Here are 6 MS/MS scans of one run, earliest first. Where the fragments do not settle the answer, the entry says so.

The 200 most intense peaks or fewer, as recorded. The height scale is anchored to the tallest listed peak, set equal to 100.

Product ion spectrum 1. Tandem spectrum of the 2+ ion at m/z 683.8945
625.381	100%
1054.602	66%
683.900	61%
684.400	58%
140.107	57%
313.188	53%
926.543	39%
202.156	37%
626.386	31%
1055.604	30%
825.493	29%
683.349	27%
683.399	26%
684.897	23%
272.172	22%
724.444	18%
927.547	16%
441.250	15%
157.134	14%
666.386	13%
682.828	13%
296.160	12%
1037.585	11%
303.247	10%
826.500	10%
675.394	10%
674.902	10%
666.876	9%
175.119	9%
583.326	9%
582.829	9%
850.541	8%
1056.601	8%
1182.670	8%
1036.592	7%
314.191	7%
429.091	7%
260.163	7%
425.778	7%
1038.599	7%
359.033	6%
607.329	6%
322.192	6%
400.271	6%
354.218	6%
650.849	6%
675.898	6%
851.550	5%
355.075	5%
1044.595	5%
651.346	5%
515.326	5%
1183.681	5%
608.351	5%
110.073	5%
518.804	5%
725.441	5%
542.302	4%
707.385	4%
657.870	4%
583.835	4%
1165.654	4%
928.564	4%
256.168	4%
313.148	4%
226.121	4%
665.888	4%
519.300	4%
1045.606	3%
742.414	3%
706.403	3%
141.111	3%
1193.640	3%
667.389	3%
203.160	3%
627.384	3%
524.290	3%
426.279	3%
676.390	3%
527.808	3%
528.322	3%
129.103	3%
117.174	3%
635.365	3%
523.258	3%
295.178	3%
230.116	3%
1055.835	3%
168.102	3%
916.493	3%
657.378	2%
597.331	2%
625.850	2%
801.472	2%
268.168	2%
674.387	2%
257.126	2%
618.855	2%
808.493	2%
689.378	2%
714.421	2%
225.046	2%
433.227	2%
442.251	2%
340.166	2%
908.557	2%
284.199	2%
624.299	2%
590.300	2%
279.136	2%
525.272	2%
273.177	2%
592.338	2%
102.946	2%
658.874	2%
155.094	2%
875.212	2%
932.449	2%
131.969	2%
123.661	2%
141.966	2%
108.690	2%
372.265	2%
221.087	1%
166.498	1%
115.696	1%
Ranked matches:
- K(prop)QQTTVPQKPR | 90%
Measured neutral mass: 1365.774 Da
Order not fixed by the main ion series: none
Peak identities: 157.134 a1, 175.119 y1, 226.121 PQ internal, 230.116 QT internal, 257.126 QQ internal, 272.172 y2, 273.177 y2 isotope, 295.178 b2-H2O, 296.160 b2-NH3, 313.188 b2, 314.191 b2 isotope, 354.218 y6-NH3 2+, 400.271 y3, 441.250 b3, 442.251 b3 isotope, 518.804 y9-H2O 2+, 524.290 b4-H2O, 525.272 b4-NH3, 527.808 y9 2+, 528.322 y4, 542.302 b4, 582.829 y10-H2O 2+, 583.326 y10-NH3 2+, 608.351 y5-NH3, 625.381 y5, 626.386 y5 isotope, 627.384 y5 2nd isotope, 674.902 p-H2O 2+, 675.394 p-NH3 2+, 675.898 p-NH3 2+ isotope, 683.900 p 2+, 684.400 p 2+ isotope, 684.897 p 2+ 2nd isotope, 714.421 a6, 724.444 y6, 725.441 y6 isotope, 742.414 b6, 825.493 y7, 826.500 y7 isotope, 926.543 y8, 927.547 y8 isotope, 1036.592 y9-H2O, 1037.585 y9-NH3, 1054.602 y9, 1055.604 y9 isotope, 1056.601 y9 2nd isotope, 1165.654 y10-NH3, 1182.670 y10, 1183.681 y10 isotope

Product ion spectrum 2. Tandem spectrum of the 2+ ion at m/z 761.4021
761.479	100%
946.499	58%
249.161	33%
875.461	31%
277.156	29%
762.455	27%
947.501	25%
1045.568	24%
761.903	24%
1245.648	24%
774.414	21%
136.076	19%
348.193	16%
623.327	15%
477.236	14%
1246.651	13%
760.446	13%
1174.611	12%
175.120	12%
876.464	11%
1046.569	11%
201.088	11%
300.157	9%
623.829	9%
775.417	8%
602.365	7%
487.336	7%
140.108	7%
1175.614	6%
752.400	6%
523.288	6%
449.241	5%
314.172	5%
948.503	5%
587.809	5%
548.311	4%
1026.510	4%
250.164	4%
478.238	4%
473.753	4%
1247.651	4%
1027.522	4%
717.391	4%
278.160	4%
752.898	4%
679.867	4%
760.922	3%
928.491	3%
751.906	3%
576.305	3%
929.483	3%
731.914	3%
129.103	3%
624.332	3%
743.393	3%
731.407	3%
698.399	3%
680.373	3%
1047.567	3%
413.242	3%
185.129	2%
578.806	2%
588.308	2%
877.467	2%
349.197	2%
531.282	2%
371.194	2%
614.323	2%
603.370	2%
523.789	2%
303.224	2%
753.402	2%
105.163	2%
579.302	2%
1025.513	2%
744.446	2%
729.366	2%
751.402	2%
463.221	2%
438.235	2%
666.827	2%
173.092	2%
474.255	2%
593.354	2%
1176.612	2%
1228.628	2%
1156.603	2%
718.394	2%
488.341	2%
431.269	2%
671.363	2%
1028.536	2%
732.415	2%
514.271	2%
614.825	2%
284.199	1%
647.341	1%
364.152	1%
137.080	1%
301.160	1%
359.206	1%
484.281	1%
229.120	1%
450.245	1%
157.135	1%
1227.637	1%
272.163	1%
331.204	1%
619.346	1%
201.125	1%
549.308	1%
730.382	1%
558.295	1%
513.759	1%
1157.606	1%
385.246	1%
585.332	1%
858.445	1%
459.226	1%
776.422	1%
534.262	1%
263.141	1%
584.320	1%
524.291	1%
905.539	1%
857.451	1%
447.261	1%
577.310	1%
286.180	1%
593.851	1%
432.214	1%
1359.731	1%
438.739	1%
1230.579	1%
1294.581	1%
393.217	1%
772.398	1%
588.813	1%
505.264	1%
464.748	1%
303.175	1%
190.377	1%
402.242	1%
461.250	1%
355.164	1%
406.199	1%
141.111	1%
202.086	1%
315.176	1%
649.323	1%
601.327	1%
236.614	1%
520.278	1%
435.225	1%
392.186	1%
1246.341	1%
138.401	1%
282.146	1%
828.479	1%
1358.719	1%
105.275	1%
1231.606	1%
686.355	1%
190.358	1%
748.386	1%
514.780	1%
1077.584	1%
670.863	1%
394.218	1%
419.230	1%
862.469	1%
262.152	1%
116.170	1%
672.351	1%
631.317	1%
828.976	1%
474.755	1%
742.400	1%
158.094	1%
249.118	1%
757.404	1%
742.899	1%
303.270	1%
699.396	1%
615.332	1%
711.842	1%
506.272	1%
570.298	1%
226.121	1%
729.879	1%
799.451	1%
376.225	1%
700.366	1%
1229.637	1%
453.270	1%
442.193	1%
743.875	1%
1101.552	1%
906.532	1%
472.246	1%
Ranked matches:
- YLAEVATGDDK(prop)KR | 50%
- YLAEVATGDDKK(prop)R | 35%
The site of the modification is ambiguous.
Measured neutral mass: 1520.790 Da
Peak identities (first sequence): 136.076 imm Y, 137.080 imm Y isotope, 157.135 LA-CO internal, 158.094 y1-NH3, 173.092 AT internal, 175.120 y1, 185.129 LA internal, 201.088 AE internal, 201.125 EV-CO internal, 229.120 EV internal, 249.161 a2, 250.164 a2 isotope, 272.163 VAT internal, 277.156 b2, 278.160 b2 isotope, 300.157 DK(prop) internal, 301.160 DK(prop) internal isotope, 314.172 LAE internal, 315.176 LAE internal isotope, 348.193 b3, 349.197 b3 isotope, 371.194 AEVA internal, 413.242 LAEV internal, 438.235 y7 2+, 438.739 y7 2+ isotope, 449.241 a4, 450.245 a4 isotope, 459.226 b4-H2O, 464.748 y8-H2O 2+, 473.753 y8 2+, 474.255 y8 2+ isotope, 474.755 y8 2+ 2nd isotope, 477.236 b4, 478.238 b4 isotope, 487.336 y3, 488.341 y3 isotope, 523.288 y9 2+, 523.789 y9 2+ isotope, 524.291 y9 2+ 2nd isotope, 548.311 a5, 558.295 b5-H2O, 576.305 b5, 577.310 b5 isotope, 578.806 y10-H2O 2+, 587.809 y10 2+, 588.308 y10 2+ isotope, 588.813 y10 2+ 2nd isotope, 602.365 y4, 603.370 y4 isotope, 614.323 y11-H2O 2+, 614.825 y11-H2O 2+ isotope, 615.332 y11-H2O 2+ 2nd isotope, 619.346 a6, 623.327 y11 2+, 623.829 y11 2+ isotope, 624.332 y11 2+ 2nd isotope, 647.341 b6, 670.863 y12-H2O 2+, 671.363 y12-NH3 2+, 679.867 y12 2+, 680.373 y12 2+ isotope, 700.366 y5-NH3, 717.391 y5, 718.394 y5 isotope, 730.382 b7-H2O, 748.386 b7, 752.400 p-H2O 2+, 752.898 p-H2O 2+ isotope, 753.402 p-H2O 2+ 2nd isotope, 774.414 y6, 775.417 y6 isotope, 776.422 y6 2nd isotope, 857.451 y7-H2O, 875.461 y7, 876.464 y7 isotope, 877.467 y7 2nd isotope, 928.491 y8-H2O, 946.499 y8, 947.501 y8 isotope, 948.503 y8 2nd isotope, 1045.568 y9, 1046.569 y9 isotope, 1047.567 y9 2nd isotope, 1156.603 y10-H2O, 1157.606 y10-H2O isotope, 1174.611 y10, 1175.614 y10 isotope, 1176.612 y10 2nd isotope, 1227.637 y11-H2O, 1228.628 y11-NH3, 1229.637 y11-NH3 isotope, 1245.648 y11, 1246.651 y11 isotope, 1247.651 y11 2nd isotope

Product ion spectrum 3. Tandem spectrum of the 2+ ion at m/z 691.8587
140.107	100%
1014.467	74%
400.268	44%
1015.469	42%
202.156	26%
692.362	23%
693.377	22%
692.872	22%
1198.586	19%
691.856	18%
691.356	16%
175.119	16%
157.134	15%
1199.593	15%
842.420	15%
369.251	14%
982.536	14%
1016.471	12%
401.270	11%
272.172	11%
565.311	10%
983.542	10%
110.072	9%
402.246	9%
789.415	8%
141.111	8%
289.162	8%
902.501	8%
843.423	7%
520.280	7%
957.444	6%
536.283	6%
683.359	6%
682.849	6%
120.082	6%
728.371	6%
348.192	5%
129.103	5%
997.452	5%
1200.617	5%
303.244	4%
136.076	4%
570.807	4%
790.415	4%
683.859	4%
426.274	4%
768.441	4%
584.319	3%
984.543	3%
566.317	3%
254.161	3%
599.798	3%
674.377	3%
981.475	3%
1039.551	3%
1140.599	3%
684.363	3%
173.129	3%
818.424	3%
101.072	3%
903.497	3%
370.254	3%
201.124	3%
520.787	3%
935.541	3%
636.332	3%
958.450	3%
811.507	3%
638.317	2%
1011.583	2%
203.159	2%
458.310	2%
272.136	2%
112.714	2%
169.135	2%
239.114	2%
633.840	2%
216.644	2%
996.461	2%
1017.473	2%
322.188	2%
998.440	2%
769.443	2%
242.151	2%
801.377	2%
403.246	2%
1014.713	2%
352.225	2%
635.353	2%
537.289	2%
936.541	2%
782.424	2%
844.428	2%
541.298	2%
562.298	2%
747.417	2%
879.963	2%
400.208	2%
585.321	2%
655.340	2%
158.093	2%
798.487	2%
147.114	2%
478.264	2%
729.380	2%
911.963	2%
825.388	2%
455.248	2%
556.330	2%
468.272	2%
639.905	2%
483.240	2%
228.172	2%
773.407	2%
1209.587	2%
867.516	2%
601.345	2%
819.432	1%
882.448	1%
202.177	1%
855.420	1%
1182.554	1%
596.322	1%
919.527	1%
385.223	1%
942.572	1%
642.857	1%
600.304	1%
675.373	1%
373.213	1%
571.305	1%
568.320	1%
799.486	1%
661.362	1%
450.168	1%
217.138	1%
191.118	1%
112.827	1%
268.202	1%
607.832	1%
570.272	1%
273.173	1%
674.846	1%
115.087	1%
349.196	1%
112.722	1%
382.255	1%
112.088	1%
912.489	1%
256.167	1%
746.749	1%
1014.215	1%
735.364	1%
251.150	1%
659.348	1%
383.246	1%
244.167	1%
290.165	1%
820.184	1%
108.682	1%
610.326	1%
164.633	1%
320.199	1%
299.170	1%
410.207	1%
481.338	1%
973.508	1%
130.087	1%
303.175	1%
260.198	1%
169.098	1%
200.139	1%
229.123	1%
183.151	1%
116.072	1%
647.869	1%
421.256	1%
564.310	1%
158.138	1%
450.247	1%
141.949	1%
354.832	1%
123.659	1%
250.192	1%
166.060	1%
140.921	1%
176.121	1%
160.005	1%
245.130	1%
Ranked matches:
- K(prop)K(prop)GDNYYLNR | 80%
- (prop)-KK(prop)GDNYYLNR | 5%
The site of the modification is ambiguous.
Measured neutral mass: 1381.703 Da
Peak identities (first sequence): 112.088 imm R-NH3, 136.076 imm Y, 157.134 a1, 158.093 y1-NH3, 158.138 a1 isotope, 175.119 y1, 176.121 y1 isotope, 272.136 y2-NH3, 289.162 y2, 290.165 y2 isotope, 352.225 b2-NH3, 369.251 b2, 370.254 b2 isotope, 385.223 y3-NH3, 402.246 y3, 403.246 y3 isotope, 426.274 b3, 541.298 b4, 565.311 y4, 566.317 y4 isotope, 599.798 y9 2+, 600.304 y9 2+ isotope, 638.317 b5-NH3, 655.340 b5, 682.849 p-H2O 2+, 691.856 p 2+, 692.362 p 2+ isotope, 728.371 y5, 729.380 y5 isotope, 801.377 b6-NH3, 825.388 y6-NH3, 842.420 y6, 843.423 y6 isotope, 844.428 y6 2nd isotope, 957.444 y7, 958.450 y7 isotope, 981.475 b7, 996.461 y8-H2O, 997.452 y8-NH3, 1014.467 y8, 1015.469 y8 isotope, 1016.471 y8 2nd isotope, 1017.473 y8 3rd isotope, 1198.586 y9, 1199.593 y9 isotope

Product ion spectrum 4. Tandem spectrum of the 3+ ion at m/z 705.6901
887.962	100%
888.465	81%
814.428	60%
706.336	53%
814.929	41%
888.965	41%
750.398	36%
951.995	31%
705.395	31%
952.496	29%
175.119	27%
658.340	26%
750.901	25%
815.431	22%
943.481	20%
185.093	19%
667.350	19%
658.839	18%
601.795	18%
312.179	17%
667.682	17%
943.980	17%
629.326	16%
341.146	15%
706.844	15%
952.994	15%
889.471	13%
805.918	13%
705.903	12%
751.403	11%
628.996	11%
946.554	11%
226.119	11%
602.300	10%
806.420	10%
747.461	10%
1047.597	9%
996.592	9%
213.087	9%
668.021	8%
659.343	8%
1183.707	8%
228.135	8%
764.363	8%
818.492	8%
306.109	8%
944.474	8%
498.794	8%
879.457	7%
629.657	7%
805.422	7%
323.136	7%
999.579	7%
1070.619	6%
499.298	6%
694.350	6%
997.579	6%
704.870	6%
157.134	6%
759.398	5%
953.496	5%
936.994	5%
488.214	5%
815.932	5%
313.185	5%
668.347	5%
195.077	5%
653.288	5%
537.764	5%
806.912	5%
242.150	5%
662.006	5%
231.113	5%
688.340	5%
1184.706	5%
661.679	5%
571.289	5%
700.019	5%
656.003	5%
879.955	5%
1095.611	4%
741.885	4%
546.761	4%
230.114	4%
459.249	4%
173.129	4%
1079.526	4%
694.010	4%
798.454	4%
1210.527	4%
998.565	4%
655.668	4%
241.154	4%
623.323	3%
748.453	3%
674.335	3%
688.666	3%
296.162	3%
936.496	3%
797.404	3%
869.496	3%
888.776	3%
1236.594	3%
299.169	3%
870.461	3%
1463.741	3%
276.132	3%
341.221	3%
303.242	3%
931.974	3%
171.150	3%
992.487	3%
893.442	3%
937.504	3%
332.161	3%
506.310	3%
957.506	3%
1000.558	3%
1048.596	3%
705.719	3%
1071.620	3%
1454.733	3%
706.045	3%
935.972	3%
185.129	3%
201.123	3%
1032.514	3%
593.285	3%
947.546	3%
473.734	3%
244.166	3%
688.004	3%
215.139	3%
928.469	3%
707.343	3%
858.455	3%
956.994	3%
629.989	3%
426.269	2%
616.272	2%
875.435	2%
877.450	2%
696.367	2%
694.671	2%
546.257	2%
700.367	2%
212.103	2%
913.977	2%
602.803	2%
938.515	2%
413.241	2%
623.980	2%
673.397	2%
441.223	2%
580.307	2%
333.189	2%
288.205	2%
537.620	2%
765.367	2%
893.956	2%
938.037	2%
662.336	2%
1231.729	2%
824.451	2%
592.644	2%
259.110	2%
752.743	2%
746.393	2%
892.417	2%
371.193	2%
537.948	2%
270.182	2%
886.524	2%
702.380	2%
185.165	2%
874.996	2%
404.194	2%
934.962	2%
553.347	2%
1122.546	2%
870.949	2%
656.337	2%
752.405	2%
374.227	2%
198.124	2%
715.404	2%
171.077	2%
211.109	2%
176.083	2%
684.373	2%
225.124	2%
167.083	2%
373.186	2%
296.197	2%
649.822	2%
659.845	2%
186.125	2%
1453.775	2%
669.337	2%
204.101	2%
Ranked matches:
- DPQFQK(prop)LQQWYREHR | 90%
Measured neutral mass: 2114.048 Da
Order not fixed by the main ion series: W10-R12
Peak identities: 175.119 y1, 185.093 a2, 195.077 b2-H2O, 198.124 PQ-CO internal, 213.087 b2, 226.119 PQ internal, 242.150 LQ internal, 312.179 y2, 313.185 QK(prop) internal, 323.136 b3-H2O, 341.146 b3, 373.186 PQF internal, 404.194 QFQ internal, 426.269 QK(prop)L internal, 441.223 y3, 473.734 y6 2+, 488.214 b4, 537.764 y7 2+, 593.285 y8-NH3 2+, 601.795 y8 2+, 602.300 y8 2+ isotope, 602.803 y8 2+ 2nd isotope, 616.272 b5, 649.822 y9-NH3 2+, 658.340 y9 2+, 658.839 y9 2+ isotope, 659.343 y9 2+ 2nd isotope, 659.845 y9 2+ 3rd isotope, 667.350 y14 3+, 667.682 y14 3+ isotope, 668.021 y14 3+ 2nd isotope, 669.337 b10-H2O 2+, 700.019 p-NH3 3+, 741.885 y10-NH3 2+, 750.398 y10 2+, 750.901 y10 2+ isotope, 751.403 y10 2+ 2nd isotope, 798.454 PQFQK(prop)L internal, 805.422 y11-H2O 2+, 805.918 y11-NH3 2+, 806.420 y11-NH3 2+ isotope, 814.428 y11 2+, 814.929 y11 2+ isotope, 815.431 y11 2+ 2nd isotope, 815.932 y11 2+ 3rd isotope, 879.457 y12-NH3 2+, 879.955 y12-NH3 2+ isotope, 887.962 y12 2+, 888.465 y12 2+ isotope, 888.965 y12 2+ 2nd isotope, 889.471 y12 2+ 3rd isotope, 893.442 b13-H2O 2+, 943.481 y13-NH3 2+, 943.980 y13-NH3 2+ isotope, 944.474 y13-NH3 2+ 2nd isotope, 951.995 y13 2+, 952.496 y13 2+ isotope, 952.994 y13 2+ 2nd isotope, 953.496 y13 2+ 3rd isotope

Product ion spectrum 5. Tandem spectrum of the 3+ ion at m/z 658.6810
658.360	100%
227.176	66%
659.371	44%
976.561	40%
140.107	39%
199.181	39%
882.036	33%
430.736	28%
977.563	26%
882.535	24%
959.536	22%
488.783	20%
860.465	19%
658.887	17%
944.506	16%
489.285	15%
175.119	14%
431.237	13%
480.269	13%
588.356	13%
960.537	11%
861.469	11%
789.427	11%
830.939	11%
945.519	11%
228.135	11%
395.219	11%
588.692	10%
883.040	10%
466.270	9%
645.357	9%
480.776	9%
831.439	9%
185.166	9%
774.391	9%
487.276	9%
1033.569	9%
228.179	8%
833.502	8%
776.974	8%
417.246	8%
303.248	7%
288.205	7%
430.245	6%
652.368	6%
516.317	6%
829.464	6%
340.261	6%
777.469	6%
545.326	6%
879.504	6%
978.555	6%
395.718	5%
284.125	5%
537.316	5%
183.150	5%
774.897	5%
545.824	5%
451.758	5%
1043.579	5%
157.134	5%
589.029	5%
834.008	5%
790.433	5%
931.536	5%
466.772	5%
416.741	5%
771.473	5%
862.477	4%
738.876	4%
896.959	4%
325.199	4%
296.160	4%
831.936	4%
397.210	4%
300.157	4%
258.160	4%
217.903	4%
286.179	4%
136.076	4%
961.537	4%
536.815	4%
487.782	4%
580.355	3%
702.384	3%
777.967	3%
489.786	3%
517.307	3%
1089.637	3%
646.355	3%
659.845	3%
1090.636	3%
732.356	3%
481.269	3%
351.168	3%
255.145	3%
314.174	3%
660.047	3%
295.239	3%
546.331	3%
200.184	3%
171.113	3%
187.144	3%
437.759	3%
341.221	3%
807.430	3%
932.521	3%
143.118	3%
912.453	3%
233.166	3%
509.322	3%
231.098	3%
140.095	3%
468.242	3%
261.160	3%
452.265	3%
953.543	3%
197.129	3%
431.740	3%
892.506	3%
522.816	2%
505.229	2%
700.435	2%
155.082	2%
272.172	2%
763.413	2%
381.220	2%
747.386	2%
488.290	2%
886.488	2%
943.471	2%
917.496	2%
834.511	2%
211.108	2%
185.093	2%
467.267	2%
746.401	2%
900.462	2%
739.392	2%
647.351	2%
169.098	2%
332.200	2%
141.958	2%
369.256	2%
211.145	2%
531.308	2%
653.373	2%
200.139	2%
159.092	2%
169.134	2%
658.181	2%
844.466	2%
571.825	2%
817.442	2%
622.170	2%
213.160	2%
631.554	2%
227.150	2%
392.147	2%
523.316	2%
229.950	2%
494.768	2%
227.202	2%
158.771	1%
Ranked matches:
- VQLFEDPTVDK(prop)EVEIR as its M+1 isotope | 40%
- anything else | 60%
Measured neutral mass: 1973.021 Da (M+1 peak)
Peak identities: 175.119 y1, 200.139 a2, 211.108 b2-NH3, 228.135 b2, 288.205 y2, 314.174 y5-H2O 2+, 341.221 b3, 417.246 y3, 488.290 b4, 516.317 y4, 645.357 y5, 646.355 y5 isotope, 732.356 b6, 912.453 b8-H2O, 944.506 y7, 1043.579 y8

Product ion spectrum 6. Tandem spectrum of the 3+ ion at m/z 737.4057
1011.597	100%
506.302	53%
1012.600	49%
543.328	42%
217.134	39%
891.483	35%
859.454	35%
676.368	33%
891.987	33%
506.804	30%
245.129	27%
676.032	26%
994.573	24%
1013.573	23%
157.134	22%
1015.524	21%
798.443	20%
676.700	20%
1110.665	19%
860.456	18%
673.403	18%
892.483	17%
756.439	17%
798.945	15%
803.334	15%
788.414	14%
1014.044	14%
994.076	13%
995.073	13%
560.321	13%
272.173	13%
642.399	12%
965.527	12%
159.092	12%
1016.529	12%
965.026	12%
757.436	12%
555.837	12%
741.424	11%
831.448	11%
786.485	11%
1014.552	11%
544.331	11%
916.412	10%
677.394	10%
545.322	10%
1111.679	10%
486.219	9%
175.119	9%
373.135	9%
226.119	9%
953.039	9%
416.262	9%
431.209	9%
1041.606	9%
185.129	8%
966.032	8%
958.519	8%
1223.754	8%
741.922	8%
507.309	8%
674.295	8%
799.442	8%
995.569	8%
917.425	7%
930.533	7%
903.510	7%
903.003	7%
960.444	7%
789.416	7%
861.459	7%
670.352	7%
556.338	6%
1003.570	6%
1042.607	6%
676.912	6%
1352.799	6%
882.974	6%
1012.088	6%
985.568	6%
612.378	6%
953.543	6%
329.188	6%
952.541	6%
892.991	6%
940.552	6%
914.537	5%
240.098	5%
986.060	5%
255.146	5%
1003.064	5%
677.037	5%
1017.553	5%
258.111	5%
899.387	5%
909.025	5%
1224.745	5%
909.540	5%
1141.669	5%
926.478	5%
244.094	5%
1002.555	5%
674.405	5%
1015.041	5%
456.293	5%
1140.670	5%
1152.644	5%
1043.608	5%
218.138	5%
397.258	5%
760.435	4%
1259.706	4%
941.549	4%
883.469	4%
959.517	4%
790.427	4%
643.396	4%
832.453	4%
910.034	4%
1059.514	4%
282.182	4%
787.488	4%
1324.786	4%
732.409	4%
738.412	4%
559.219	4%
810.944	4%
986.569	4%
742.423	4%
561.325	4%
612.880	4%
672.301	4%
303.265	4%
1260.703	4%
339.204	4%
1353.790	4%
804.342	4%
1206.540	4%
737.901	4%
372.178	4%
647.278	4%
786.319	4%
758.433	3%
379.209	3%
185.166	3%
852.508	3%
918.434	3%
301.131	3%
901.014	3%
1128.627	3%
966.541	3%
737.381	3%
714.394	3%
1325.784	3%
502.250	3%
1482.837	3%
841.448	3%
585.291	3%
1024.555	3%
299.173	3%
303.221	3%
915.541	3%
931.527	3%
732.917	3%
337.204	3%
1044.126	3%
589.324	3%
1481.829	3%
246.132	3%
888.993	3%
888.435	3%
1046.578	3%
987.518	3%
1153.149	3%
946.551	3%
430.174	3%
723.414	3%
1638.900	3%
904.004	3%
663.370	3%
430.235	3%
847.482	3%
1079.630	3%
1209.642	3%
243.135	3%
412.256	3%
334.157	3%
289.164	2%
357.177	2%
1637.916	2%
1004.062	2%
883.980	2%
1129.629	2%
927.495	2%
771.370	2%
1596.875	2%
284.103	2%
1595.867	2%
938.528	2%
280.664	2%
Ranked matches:
- ALPFWNEEIVPQIKEGK(prop)R | 85%
- anything else | 15%
Measured neutral mass: 2209.195 Da
Order not fixed by the main ion series: A1-L2, K14-E15, G16-K17
Peak identities: 157.134 a2, 159.092 imm W, 175.119 y1, 185.129 b2, 282.182 b3, 337.204 y5 2+, 339.204 PQI internal, 372.178 EEI internal, 373.135 NEE internal, 416.262 y3, 430.174 WNE internal, 431.209 PFW internal, 486.219 NEEI internal, 506.302 y8 2+, 506.804 y8 2+ isotope, 507.309 y8 2+ 2nd isotope, 555.837 y9 2+, 556.338 y9 2+ isotope, 559.219 WNEE internal, 612.378 y10 2+, 612.880 y10 2+ isotope, 673.403 y5, 674.295 PFWNE internal, 674.405 y5 isotope, 676.032 y16 3+, 676.368 y16 3+ isotope, 676.700 y16 3+ 2nd isotope, 677.037 y16 3+ 3rd isotope, 741.424 y12 2+, 741.922 y12 2+ isotope, 742.423 y12 2+ 2nd isotope, 786.485 y6, 787.488 y6 isotope, 798.443 y13 2+, 798.945 y13 2+ isotope, 799.442 y13 2+ 2nd isotope, 803.334 PFWNEE internal, 804.342 PFWNEE internal isotope, 882.974 y14-NH3 2+, 883.469 y14-NH3 2+ isotope, 891.483 y14 2+, 891.987 y14 2+ isotope, 892.483 y14 2+ 2nd isotope, 892.991 y14 2+ 3rd isotope, 914.537 y7, 915.541 y7 isotope, 965.026 y15 2+, 965.527 y15 2+ isotope, 966.032 y15 2+ 2nd isotope, 966.541 y15 2+ 3rd isotope, 994.573 y8-NH3, 995.569 y8-NH3 isotope, 1011.597 y8, 1012.600 y8 isotope, 1110.665 y9, 1223.754 y10, 1352.799 y11, 1481.829 y12, 1482.837 y12 isotope, 1595.867 y13, 1596.875 y13 isotope

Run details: Material from Homo sapiens was analysed. Sample details: strain: U2OS; material: cells (histone gel bands from total extract). Protease: trypsin. The mass spectrometer used was Q Exactive HF, with HCD as the fragmentation method.